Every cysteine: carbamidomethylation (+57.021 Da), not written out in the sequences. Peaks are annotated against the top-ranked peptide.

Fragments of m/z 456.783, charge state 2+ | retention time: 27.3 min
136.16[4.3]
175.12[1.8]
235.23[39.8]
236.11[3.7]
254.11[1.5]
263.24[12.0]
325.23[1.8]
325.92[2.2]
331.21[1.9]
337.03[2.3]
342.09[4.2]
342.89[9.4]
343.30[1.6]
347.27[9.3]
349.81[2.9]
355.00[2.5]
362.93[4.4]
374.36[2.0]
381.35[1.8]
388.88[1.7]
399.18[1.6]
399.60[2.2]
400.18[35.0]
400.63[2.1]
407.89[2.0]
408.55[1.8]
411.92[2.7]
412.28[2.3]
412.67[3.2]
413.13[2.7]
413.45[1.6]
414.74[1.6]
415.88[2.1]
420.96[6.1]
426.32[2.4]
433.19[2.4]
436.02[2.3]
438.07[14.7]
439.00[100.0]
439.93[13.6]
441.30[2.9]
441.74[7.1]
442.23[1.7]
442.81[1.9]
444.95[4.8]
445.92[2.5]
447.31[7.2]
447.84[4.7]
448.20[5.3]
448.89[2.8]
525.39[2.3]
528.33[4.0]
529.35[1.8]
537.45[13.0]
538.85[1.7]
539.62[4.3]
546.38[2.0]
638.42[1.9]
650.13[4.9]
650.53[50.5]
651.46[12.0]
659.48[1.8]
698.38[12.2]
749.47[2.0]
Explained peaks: 374.36 is y3, 537.45 is y4, 650.53 is y5, 263.24 is b2, 638.42 is b5, 235.23 is a2, 651.46 is y5 isotope
Proposed sequence: YVIYVKK, very likely
Modified residues: none
Elemental formula: C46H73N9O10
Theoretical neutral mass: 911.5480 Da
Bonds covered: 4 of 6
Observed mass: 911.551 Da
Residues whose order the peaks leave open: Y1-V2

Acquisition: Taxon: Arabidopsis thaliana. Seedlings grown 12 days on Cu-sufficient or Cu-deficient plates; TST-AGO1 complexes purified on Strep-Tactin XT; short SDS-PAGE, in-gel trypsin digestion, C18 desalting; nanoLC C18 60 min gradient, Orbitrap Fusion positive DDA Top50 with CID ion-trap MS/MS. Recorded for this sample: strain: Col-0; material: seedlings; time: 12 days growth; extract: Strep-Tactin affinity purification of TST-AGO1 complexes. Proteolytic enzyme: trypsin. MS2 spectra: CID, acquired on Orbitrap Fusion. Fragment tolerance: 0.5 m/z.